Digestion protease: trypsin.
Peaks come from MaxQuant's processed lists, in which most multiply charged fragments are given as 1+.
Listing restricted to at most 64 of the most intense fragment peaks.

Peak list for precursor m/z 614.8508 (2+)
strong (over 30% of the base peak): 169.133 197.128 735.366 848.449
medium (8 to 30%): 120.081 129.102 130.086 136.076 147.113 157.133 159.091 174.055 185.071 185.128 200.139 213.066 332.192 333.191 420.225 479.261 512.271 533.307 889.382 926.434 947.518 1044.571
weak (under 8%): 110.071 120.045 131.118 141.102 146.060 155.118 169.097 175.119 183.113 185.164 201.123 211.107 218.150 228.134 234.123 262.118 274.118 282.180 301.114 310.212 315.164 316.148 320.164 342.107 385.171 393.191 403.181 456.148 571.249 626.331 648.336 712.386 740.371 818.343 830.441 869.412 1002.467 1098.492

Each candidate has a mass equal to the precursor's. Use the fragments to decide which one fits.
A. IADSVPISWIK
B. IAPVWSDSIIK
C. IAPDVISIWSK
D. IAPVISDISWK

IAPVISDISWK, choice D. Counting the matched b and y ions gives 4 for A, 6 for B, 7 for C and 11 for D.

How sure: very high
Labelled peaks: 147.113 [y1] | 333.191 [y2] | 420.225 [y3] | 533.307 [y4] | 648.336 [y5] | 735.366 [y6] | 848.449 [y7] | 947.518 [y8] | 1044.571 [y9] | 185.128 [b2] | 282.180 [b3] | 129.102 [y1-H2O] | 130.086 [y1-NH3] | 830.441 [y7-H2O] | 157.133 [a2] | 310.212 [internal PVI] | 316.148 [internal ISD] | 403.181 [internal SDIS] | 512.271 [internal PVISD] | 159.091 [imm(W)]